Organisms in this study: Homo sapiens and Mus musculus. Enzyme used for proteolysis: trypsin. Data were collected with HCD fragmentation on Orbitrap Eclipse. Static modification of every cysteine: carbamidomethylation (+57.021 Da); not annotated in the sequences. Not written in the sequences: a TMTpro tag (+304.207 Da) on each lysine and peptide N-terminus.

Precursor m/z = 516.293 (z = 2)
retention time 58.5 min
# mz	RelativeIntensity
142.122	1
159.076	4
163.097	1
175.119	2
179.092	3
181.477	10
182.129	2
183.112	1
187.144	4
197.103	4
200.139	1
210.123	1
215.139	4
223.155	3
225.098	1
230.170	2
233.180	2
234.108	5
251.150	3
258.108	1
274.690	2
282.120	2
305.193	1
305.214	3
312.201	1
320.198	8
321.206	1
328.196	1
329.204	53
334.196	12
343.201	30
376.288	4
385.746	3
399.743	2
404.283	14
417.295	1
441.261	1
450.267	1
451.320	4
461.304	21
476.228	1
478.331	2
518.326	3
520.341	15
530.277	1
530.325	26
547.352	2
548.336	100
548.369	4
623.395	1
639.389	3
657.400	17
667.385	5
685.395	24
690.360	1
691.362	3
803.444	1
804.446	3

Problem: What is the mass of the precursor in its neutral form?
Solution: Computed: 1030.571 Da. Method: (m/z − 1.00728) × 2.

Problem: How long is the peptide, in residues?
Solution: 8 amino acid residues.

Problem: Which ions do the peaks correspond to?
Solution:
* 234.108 = y3+ +TGG
* 404.283 = b1+ +V
* 461.304 = b2+ +G
* 548.336 = b3+ +S
* 685.395 = b4+ +H
* 343.201 = b4++
* 399.743 = b5++ +I
* 450.267 = b6++ +T
* 530.325 = b3-H2O+
* 667.385 = b4-H2O+
* 334.196 = b4-H2O++
* 441.261 = b6-H2O++
* 376.288 = a1+
* 520.341 = a3+
* 657.400 = a4+
* 159.076 = int TG
* 187.144 = int IT-CO
* 197.103 = int SH-CO
* 215.139 = int IT
* 223.155 = int HI-CO
* 225.098 = int SH
* 251.150 = int HI
* 282.120 = int GSH
* 305.214 = tag ion

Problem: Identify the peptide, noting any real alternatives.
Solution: {"VGSHITGG": "probable, 95%"}